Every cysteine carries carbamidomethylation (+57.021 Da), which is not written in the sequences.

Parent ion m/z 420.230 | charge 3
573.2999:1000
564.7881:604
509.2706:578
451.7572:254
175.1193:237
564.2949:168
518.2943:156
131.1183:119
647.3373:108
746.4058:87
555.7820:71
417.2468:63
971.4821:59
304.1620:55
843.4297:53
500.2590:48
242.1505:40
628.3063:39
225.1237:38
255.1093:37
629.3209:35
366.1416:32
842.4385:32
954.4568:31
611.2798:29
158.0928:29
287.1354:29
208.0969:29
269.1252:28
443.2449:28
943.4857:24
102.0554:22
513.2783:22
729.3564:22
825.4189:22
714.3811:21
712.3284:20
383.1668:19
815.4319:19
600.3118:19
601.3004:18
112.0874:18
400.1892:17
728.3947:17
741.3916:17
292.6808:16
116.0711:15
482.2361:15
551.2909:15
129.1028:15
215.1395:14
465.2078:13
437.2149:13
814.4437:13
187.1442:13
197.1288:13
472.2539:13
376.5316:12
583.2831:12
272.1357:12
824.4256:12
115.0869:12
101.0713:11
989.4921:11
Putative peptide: LQDRVETLER (confidence 0.99)
Mods: none
Molecular formula: C52H91N17O19
Calculated monoisotopic mass: 1257.6677 Da
Intensity explained: 80%
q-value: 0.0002
From protein: Phage shock protein B (VC_1677, Q9KRG5)
Species: Vibrio cholerae
Neutral mass: 1257.668 Da
Residues whose order the peaks leave open: none
Peak identities:
573.2999:1000 <y9++>
564.7881:604 <y9-NH3++>
509.2706:578 <y8++>
451.7572:254 <y7++>
175.1193:237 <y1>
564.2949:168 <y9-H2O++>
518.2943:156 <y4>
131.1183:119 <?>
647.3373:108 <y5>
746.4058:87 <y6>
555.7820:71 <?>
417.2468:63 <y3>
971.4821:59 <?>
304.1620:55 <y2>
843.4297:53 <?>
500.2590:48 <?>
242.1505:40 <b2>
628.3063:39 <?>
225.1237:38 <b2-NH3>
255.1093:37 <?>
629.3209:35 <y5-H2O>
366.1416:32 <?>
842.4385:32 <b7>
954.4568:31 <?>
611.2798:29 <?>
158.0928:29 <y1-NH3>
287.1354:29 <y2-NH3>
208.0969:29 <?>
269.1252:28 <?>
443.2449:28 <y7-NH3++>
943.4857:24 <?>
102.0554:22 <Imm-E>
513.2783:22 <b4>
729.3564:22 <?>
825.4189:22 <b7-NH3>
714.3811:21 <?>
712.3284:20 <?>
383.1668:19 <?>
815.4319:19 <?>
600.3118:19 <?>
601.3004:18 <?>
112.0874:18 <Imm-R-NH3>
400.1892:17 <?>
728.3947:17 <y6-H2O>
741.3916:17 <b6>
292.6808:16 <?>
116.0711:15 <?>
482.2361:15 <?>
551.2909:15 <?>
129.1028:15 <?>
215.1395:14 <int. TL>
465.2078:13 <?>
437.2149:13 <?>
814.4437:13 <a7>
187.1442:13 <int. TL-CO>
197.1288:13 <int. TL-H2O>
472.2539:13 <?>
376.5316:12 <?>
583.2831:12 <?>
272.1357:12 <int. DR>
824.4256:12 <b7-H2O>
115.0869:12 <?>
101.0713:11 <Imm-Q>
989.4921:11 <?>

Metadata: Organism(s): Vibrio cholerae O1 biovar El Tor str. N16961. Experimental condition: strain: N16961; material: membrane fraction; fraction: gel band 10. Digestion protease: trypsin. Instrument of acquisition: Orbitrap Fusion Lumos.